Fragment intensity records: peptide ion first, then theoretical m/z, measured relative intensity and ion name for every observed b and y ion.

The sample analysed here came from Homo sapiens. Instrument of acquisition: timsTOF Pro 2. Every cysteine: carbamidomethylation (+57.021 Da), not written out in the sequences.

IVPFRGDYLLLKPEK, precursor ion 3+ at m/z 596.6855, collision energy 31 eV
```
788.45 100.00 [y13²⁺]
501.30 71.88 [y4]
614.39 67.97 [y5]
587.83 59.77 [b10²⁺]
307.70 48.39 [y5²⁺]
1175.67 38.09 [y10]
785.43 35.23 [b7]
373.21 32.74 [y3]
727.47 27.76 [y6]
276.16 16.37 [y2]
```

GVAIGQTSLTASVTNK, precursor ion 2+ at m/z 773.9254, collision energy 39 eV
```
461.27 100.00 [y4]
720.39 70.56 [y7]
261.16 52.00 [y2]
362.20 45.09 [y3]
833.47 37.40 [y8]
228.13 36.08 [b3]
398.24 35.01 [b5]
548.30 33.96 [y5]
714.38 31.84 [b8]
999.55 29.71 [b11]
1206.63 28.91 [y12]
619.34 24.40 [y6]
920.50 22.02 [y9]
1149.61 20.15 [y11]
1319.72 15.12 [y13]
341.22 12.47 [b4]
627.35 7.96 [b7]
1021.55 7.16 [y10]
1390.75 6.90 [y14]
```

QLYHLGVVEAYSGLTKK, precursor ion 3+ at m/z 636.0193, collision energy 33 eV
```
796.46 100.00 [y7]
398.73 78.08 [y7²⁺]
356.69 76.76 [b6²⁺]
520.28 71.04 [b9²⁺]
751.42 68.85 [y14²⁺]
832.95 60.99 [y15²⁺]
1251.69 58.35 [y12]
555.80 57.91 [b10²⁺]
811.45 53.08 [b7]
406.23 52.64 [b7²⁺]
455.76 47.80 [b8²⁺]
498.77 42.55 [y9²⁺]
712.38 42.55 [b6]
633.39 40.80 [y6]
1194.67 39.04 [y11]
867.49 38.16 [y8]
546.36 37.72 [y5]
376.26 33.76 [y3]
655.36 30.27 [b5]
1039.56 26.32 [b9]
1095.60 23.68 [y10]
910.51 21.50 [b8]
1110.59 4.39 [b10]
996.54 3.95 [y9]
```

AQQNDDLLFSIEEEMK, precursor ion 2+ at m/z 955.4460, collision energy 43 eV
```
407.20 100.00 [y3]
785.34 59.13 [b7]
865.40 45.07 [y7]
665.28 40.84 [y5]
1238.63 36.62 [y10]
1012.47 7.04 [y8]
```

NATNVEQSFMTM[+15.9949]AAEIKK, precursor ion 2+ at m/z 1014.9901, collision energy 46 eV
```
388.29 100.00 [y3]
1400.69 99.32 [y12]
806.44 96.48 [y7]
629.29 79.74 [b6]
500.25 77.64 [b5]
1185.60 74.80 [y10]
659.41 72.71 [y6]
991.45 63.62 [b9]
517.33 60.84 [y4]
1529.73 48.95 [y13]
1122.49 40.55 [b10]
401.18 39.87 [b4]
907.49 39.87 [y8]
588.37 31.47 [y5]
1038.53 14.69 [y9]
```

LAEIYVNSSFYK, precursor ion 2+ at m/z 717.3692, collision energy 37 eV
```
590.32 100.00 [b5]
844.42 97.07 [y7]
314.17 91.26 [b3]
1320.65 89.79 [y11]
745.35 88.33 [y6]
1007.48 79.54 [y8]
631.31 68.60 [y5]
1120.57 63.53 [y9]
890.46 54.00 [b8]
1249.61 43.80 [y10]
```

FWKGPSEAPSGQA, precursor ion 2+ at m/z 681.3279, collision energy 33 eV
```
530.26 100.00 [y6]
1028.50 99.37 [y11]
275.14 93.46 [y3]
459.22 90.19 [y5]
1087.52 82.37 [b10]
362.17 80.37 [y4]
832.40 79.10 [b7]
900.41 75.83 [y10]
659.30 74.51 [y7]
334.15 71.88 [b2]
703.36 71.24 [b6]
519.27 69.92 [b4]
616.32 68.60 [b5]
903.44 58.84 [b8]
843.38 41.19 [y9]
1214.58 40.53 [y12]
1144.54 32.69 [b11]
746.33 28.10 [y8]
462.25 13.72 [b3]
```